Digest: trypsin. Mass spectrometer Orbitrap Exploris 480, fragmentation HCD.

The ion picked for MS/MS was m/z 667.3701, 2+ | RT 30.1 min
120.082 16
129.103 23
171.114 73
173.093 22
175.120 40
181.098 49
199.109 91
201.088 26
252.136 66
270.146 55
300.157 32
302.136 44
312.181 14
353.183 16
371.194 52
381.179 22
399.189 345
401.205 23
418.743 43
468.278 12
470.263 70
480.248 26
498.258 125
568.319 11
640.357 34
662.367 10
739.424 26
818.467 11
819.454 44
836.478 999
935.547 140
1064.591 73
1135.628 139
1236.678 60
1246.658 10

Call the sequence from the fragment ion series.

Precursor record: m/z 667.3701 | charge 2+ | neutral mass 1332.726 Da.

y series, reading in from the C-terminus, initial value water plus a proton (19.018):
y1 175.120: +156.102 = R
y2 312.181: +137.061 = H
y(n) 640.357: +328.176 = a gap that this step does not resolve
y(n) 739.424: +99.067 = V
y(n) 836.478: +97.054 = P
y(n) 935.547: +99.069 = V
y(n) 1064.591: +129.044 = E
y(n) 1135.628: +71.037 = A
y(n) 1236.678: +101.050 = T
The whole peptide (MH+) lies 97.05 above the last y ion, matching P

b series, reading in from the N-terminus, initial value a proton (1.007):
b2 199.109: +198.102 = a mass that would fit P + T
b3 270.146: +71.037 = A
b4 399.189: +129.043 = E
b5 498.258: +99.069 = V

So far the sequence reads PTAEVPV{328.176}HR, with masses in place of the unread parts.

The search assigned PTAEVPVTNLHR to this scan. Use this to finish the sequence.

TNL weighs 328.175, for the gap of 328.176.
Calculated mass 1332.715 Da; observed 1332.726 Da.

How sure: 99%
Peak identities:
- y(7), 836.478
- b(4), 399.189
- y(8), 935.547
- y(10), 1135.628
- b(5), 498.258
- b(2), 199.109
- a(2), 171.114
- y(9), 1064.591
- a(5), 470.263
- b(3)-H2O, 252.136
- y(11), 1236.678
- b(3), 270.146
- a(4), 371.194
- b(2)-H2O, 181.098
- y(7)-NH3, 819.454
- internal-TAE, 302.136
- y(7)^2, 418.743
- y(1), 175.120
- y(5), 640.357
- internal-AEV, 300.157
- y(6), 739.424
- b(5)-H2O, 480.248
- internal-AE, 201.088
- internal-TAEV, 401.205
- internal-TA, 173.093
- b(4)-H2O, 381.179
- y(2), 312.181
- y(8)^2, 468.278
- y(7)-H2O, 818.467
- y(10)^2, 568.319
- internal-PVTNLH, 662.367